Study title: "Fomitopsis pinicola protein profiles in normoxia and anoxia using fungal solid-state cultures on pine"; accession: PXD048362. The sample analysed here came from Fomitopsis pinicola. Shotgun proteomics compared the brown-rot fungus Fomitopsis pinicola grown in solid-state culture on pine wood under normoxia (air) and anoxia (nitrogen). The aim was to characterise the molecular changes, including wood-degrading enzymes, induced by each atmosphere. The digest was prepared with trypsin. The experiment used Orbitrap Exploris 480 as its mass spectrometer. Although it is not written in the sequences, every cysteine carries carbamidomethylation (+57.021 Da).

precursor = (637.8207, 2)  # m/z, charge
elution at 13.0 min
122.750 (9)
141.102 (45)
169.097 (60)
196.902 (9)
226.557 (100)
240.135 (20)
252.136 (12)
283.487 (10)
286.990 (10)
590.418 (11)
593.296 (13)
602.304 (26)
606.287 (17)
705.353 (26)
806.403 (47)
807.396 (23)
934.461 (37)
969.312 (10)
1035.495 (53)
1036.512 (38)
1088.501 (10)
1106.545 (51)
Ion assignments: 606.287 -> y5+ | 705.353 -> y6+ +V | 806.403 -> y7+ +T | 934.461 -> y8+ +Q | 1106.545 -> y10+ +AT | 602.304 -> y11++ +P | 169.097 -> b2+ +AP | 240.135 -> b3+ +A | 593.296 -> y11-H2O++ | 141.102 -> a2+
Best candidate: APATQTVNTSER
Certainty: almost certain, 99%
Lower-ranked matches: none
PTMs: none; Formula: C51H87N17O21; Calculated mass: 1273.6262 Da; Backbone bonds with an ion: 7 of 11; Source protein: Creatinase/aminopeptidase (FOMPIDRAFT_1025722, S8DQN6)